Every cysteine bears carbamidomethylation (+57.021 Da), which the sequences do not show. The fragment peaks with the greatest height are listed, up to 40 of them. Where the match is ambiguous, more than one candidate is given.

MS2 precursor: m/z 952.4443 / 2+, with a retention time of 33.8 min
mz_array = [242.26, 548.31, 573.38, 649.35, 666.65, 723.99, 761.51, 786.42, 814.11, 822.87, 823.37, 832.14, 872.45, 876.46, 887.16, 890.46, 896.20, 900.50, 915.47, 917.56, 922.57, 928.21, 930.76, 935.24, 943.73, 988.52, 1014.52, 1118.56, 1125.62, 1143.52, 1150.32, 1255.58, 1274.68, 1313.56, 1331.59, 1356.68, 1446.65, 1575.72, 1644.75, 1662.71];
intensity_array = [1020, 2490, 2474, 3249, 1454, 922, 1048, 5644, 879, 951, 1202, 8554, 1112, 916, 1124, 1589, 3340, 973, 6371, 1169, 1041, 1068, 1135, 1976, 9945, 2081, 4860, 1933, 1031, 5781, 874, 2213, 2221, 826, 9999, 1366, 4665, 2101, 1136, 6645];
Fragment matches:
242.26 b(2)+
548.31 y(5)+
573.38 b(5)+
649.35 y(6)+
666.65 y(12)++
723.99 y(13)++
761.51 b(7)+
786.42 y(7)+
822.87 y(15)-H2O++
832.14 y(15)++
872.45 b(8)-H2O+
887.16 y(16)-H2O++
890.46 b(8)+
896.20 y(16)++
915.47 y(8)+
943.73 precursor-H2O++
1014.52 y(9)+
1118.56 b(10)+
1125.62 y(10)-H2O+
1143.52 y(10)+
1255.58 b(11)+
1274.68 y(11)+
1313.56 y(12)-H2O+
1331.59 y(12)+
1356.68 b(12)+
1446.65 y(13)+
1575.72 y(14)+
1644.75 y(15)-H2O+
1662.71 y(15)+
Assignment: LKSEDGMEVEHTGTQSR [secure]
Chemical formula: C76H126N24O31S; Monoisotopic mass: 1902.8742 Da; Mass error: -0.1 ppm; Cleavages seen: 12 of 16; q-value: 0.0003; Species: Pogona vitticeps; Stretches of unproven order: G13-R17

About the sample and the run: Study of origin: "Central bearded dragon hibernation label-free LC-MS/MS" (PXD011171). The sample was prepared from Pogona vitticeps. The proteins underwent trypsin digestion. For these measurements the instrument was Orbitrap Fusion Lumos. The fragment scans are low resolution (about ±0.5 m/z).